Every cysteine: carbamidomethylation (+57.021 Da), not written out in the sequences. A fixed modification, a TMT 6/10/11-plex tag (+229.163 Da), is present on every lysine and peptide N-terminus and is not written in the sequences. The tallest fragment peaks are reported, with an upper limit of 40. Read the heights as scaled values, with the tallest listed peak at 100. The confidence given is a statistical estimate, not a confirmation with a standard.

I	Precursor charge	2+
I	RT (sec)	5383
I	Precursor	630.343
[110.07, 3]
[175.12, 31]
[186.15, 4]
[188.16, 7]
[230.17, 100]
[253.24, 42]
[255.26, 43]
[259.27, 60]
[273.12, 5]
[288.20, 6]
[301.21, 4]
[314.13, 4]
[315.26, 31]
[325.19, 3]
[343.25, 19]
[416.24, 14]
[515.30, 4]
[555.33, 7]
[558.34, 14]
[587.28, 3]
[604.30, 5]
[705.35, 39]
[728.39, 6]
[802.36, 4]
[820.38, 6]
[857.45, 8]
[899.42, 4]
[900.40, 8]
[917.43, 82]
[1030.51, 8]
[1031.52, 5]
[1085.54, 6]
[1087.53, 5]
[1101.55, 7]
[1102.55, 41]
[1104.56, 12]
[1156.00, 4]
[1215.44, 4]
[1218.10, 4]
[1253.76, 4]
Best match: IPDTSGGLDR
Confidence: high
Mods: only the fixed ones; Formula: C50[13C]4H91N14[15N]O19; Theoretical neutral mass: 1258.6720 Da; Share of listed intensity explained: 53%; Cleavages seen: 6 of 9; Observed mass: 1258.671 Da; Residues the ladder does not order: S5-G7, L8-D9
Marked peaks: {"175.12": "y1", "230.17": "whole tag", "273.12": "y2-NH3", "314.13": "int PDT", "315.26": "a1", "343.25": "b1", "555.33": "b3", "587.28": "y6-NH3", "604.30": "y6", "705.35": "y7", "802.36": "y8-H2O", "820.38": "y8", "857.45": "b7", "899.42": "y9-H2O", "900.40": "y9-NH3", "917.43": "y9"}

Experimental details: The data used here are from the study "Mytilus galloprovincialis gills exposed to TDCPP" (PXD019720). Material from Mytilus galloprovincialis was analysed. Conditions of this sample: run type: fraction series; material: gills; mixed conditions: control, solvent control (acetone) and TDCPP 10 µg/L at 7 and 28 days; extract: high pH reversed-phase peptide fraction; fraction: fraction 3. The protein sample was treated with trypsin for digestion. Recorded on LTQ Orbitrap Elite.